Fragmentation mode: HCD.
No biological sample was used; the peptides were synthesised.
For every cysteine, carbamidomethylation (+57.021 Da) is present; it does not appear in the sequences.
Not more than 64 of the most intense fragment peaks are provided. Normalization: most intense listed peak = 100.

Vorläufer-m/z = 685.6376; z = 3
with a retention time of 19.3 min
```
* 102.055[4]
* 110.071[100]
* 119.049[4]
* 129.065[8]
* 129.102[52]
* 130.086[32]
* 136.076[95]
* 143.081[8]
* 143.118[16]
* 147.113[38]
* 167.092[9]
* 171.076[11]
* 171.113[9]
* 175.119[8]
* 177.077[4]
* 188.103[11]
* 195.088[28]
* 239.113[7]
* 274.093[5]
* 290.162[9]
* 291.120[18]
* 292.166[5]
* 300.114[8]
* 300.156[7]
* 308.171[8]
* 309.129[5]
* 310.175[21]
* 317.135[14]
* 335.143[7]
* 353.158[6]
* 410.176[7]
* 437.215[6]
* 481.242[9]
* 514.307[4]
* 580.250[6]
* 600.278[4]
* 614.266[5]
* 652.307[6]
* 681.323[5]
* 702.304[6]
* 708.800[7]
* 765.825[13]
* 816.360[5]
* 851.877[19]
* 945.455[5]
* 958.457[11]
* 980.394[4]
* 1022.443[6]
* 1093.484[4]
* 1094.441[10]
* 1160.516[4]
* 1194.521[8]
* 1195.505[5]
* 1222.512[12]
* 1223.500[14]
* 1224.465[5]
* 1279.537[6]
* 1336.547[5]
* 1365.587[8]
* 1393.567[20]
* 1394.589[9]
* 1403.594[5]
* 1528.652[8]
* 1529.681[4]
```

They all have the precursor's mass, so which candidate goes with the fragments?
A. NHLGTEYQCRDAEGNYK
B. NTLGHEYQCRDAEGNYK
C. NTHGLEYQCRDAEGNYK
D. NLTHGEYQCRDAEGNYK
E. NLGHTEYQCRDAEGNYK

NTHGLEYQCRDAEGNYK, choice C. Number of matched b and y ions: 8 for A, 8 for B, 11 for C, 8 for D and 8 for E.

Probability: 0.99
Peak annotations: 147.113 y1 +K, 310.175 y2 +Y, 481.242 y4 +GN, 681.323 y6 +AE, 1403.594 y11, 702.304 y11(2+), 851.877 y14(2+) +GLE, 353.158 b3 +NTH, 410.176 b4 +G, 652.307 b6 +LE, 816.360 b14(2+), 129.102 y1-18, 130.086 y1-17, 292.166 y2-18, 1222.512 y10-18, 1223.500 y10-17, 335.143 b3-18, 188.103 a2, 143.118 int(GL-28), 167.092 int(HG-28), 171.113 int(GL), 195.088 int(HG), 239.113 int(TH), 300.156 int(GLE), 308.171 int(HGL), 437.215 int(HGLE), 102.055 imm(E), 110.071 imm(H), 136.076 imm(Y)